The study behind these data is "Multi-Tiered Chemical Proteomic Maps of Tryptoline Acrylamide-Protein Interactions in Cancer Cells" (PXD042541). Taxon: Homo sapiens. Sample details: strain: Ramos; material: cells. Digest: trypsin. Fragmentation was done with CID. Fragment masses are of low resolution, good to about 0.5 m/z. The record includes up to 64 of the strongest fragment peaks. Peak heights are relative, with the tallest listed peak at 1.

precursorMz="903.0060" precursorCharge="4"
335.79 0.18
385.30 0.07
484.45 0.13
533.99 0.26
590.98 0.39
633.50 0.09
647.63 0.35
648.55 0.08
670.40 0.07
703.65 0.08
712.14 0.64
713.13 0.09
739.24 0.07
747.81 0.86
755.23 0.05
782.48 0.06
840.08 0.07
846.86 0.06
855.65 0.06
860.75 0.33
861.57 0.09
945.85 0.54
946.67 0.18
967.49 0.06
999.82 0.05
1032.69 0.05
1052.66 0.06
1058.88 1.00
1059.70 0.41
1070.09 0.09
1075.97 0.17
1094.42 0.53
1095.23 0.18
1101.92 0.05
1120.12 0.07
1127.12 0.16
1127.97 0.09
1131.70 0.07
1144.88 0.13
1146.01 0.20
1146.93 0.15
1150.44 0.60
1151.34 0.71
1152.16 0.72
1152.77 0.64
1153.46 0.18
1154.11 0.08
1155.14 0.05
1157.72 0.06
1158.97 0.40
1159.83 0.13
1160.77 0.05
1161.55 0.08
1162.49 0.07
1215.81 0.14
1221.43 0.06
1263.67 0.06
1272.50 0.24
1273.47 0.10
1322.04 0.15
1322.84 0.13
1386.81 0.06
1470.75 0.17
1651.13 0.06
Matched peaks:
1058.88  y18²⁺
747.81  b8²⁺
1152.77  a5
712.14  b7²⁺
945.85  y16²⁺
1094.42  y19²⁺
1158.97  y20²⁺
590.98  b5²⁺
647.63  b6²⁺
860.75  b10²⁺
533.99  b4²⁺
1272.50  y22²⁺
1146.01  b25³⁺
335.79  y5²⁺
1075.97  b23³⁺
1470.75  b21²⁺
1322.04  y23²⁺
484.45  b3²⁺
670.40  y5
385.30  y3
1131.70  y9-NH3
1157.72  b16²⁺
1032.69  b22³⁺
Proposed peptides:
  (tmtpro)-K(tmtpro)TEVNLEAPEPGVEVIFYLSDREPLR (confidence 90%)
Elemental formula: C151[13C]14H264N36[15N]4O49
Monoisotopic mass: 3607.9747 Da
Mass error: +5.6 ppm
Intensity explained: 56%
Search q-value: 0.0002
Protein match: Tyrosine-protein kinase JAK1 (JAK1, P23458)
Neutral mass: 3607.995 Da
Order taken from the database: K1-E3, P9-E10, P11-I16, F17-D21, P24-L25